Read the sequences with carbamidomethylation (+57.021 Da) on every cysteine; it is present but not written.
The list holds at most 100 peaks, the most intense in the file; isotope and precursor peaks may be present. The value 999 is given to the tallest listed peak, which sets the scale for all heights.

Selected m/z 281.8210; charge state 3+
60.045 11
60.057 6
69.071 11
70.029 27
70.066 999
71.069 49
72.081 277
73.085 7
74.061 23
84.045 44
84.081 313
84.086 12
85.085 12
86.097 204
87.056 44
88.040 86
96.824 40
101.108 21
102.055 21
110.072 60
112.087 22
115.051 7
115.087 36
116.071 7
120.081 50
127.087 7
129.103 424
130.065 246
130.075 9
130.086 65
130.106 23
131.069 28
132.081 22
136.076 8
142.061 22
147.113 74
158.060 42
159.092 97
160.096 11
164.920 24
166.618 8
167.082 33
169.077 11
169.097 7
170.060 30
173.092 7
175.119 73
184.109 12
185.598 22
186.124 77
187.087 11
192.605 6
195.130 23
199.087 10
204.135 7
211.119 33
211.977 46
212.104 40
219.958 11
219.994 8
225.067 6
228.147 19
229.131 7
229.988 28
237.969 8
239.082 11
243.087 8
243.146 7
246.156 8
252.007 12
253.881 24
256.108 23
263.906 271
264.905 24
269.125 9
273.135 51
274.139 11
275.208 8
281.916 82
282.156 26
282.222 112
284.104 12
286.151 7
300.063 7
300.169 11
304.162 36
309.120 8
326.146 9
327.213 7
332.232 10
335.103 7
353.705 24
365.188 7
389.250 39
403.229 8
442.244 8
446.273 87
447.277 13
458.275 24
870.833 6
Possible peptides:
1) PNWGGGKK	90%
PTMs: none
Share of listed intensity explained: 47%
From protein: Cysteine and glycine-rich protein 1 (CSRP1, P21291)
Organism: Homo sapiens
Marked peaks: immonium P at 70.066, immonium P isotope at 71.069, y1^2 at 74.061, immonium K-NH3 at 84.081, immonium K-NH3 isotope at 85.085, immonium N at 87.056, immonium K at 101.108, y1-H2O at 129.103, y1-NH3 at 130.086, y1 at 147.113, immonium W at 159.092, immonium W isotope at 160.096, y3^2 at 166.618, a2 at 184.109, y4^2 at 195.130, b2 at 212.104, GGK internal at 243.146, y2 at 275.208, GGGK internal at 300.169, y3 at 332.232, y7-NH3^2 at 365.188, y4 at 389.250, y5 at 446.273, y5 isotope at 447.277

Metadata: The sample was obtained from Homo sapiens. Experimental condition: material: prostate tissue; clinical group: benign prostatic hyperplasia. The peptides result from digestion with trypsin. The mass spectrometer used was Q Exactive, with HCD as the fragmentation method.